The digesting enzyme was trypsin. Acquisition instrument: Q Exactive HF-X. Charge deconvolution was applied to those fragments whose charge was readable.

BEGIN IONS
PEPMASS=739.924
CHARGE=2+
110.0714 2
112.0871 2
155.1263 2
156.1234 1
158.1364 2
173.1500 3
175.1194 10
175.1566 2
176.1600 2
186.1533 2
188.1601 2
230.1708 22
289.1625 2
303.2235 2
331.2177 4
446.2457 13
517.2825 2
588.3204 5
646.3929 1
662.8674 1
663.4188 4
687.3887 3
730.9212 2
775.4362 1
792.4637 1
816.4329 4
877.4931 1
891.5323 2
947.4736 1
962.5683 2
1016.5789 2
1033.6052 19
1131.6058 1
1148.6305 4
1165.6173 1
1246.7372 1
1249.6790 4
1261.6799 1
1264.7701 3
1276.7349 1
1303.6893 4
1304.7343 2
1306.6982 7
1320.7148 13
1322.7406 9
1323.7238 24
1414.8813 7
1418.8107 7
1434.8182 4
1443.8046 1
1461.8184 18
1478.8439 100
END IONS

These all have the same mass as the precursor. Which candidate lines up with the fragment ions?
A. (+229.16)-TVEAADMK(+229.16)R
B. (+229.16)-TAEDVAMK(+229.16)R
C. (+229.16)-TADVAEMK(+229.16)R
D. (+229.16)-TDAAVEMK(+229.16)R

D, peptide (+229.16)-TDAAVEMK(+229.16)R. The b and y ions that match come to 7 for A, 7 for B, 11 for C and 15 for D.

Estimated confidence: 0.99
Fragment matches:
1478.8439 → p
230.1708 → tag ion
1033.6052 → y(7)
446.2457 → b(2)
175.1194 → y(1)
588.3204 → b(4)
663.4188 → y(3)
1148.6305 → y(8)
816.4329 → b(6)
331.2177 → b(1)
687.3887 → b(5)
1304.7343 → b(8)
730.9212 → p-H2O^2
517.2825 → b(3)
962.5683 → y(6)
303.2235 → a(1)
1016.5789 → y(7)-NH3
112.0871 → Imm-R-NH3
891.5323 → y(5)
792.4637 → y(4)
646.3929 → y(3)-NH3
947.4736 → b(7)
1276.7349 → a(8)
775.4362 → y(4)-NH3
1131.6058 → y(8)-NH3